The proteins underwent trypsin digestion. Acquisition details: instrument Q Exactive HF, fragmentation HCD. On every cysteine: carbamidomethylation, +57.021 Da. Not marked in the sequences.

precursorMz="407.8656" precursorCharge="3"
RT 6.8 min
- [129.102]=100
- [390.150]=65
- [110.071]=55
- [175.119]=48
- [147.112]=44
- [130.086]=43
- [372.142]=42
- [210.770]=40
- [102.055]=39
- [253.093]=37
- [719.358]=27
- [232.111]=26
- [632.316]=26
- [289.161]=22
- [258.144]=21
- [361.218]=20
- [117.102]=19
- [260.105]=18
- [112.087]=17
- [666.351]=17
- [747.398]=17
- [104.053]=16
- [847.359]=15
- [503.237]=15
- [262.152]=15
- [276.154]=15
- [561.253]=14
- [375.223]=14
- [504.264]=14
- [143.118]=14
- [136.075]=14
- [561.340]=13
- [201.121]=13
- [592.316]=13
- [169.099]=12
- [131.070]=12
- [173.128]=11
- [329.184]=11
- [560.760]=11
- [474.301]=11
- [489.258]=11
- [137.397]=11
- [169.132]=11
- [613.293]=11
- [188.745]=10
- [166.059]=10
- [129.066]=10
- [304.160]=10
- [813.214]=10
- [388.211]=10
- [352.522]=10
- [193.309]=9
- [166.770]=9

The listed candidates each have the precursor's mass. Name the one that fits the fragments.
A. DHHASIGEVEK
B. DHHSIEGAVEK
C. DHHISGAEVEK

Choice C, DHHISGAEVEK.

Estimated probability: 0.99
Fragment ions: 129.102 -> y1-H2O, 390.150 -> b3, 110.071 -> immonium H, 147.112 -> y1, 130.086 -> y1-NH3, 372.142 -> b3-H2O, 102.055 -> immonium E, 253.093 -> b2, 719.358 -> y7, 632.316 -> y6, 258.144 -> y2-H2O, 847.359 -> b8, 503.237 -> b4, 276.154 -> y2, 375.223 -> y3, 504.264 -> y4, 388.211 -> int HHI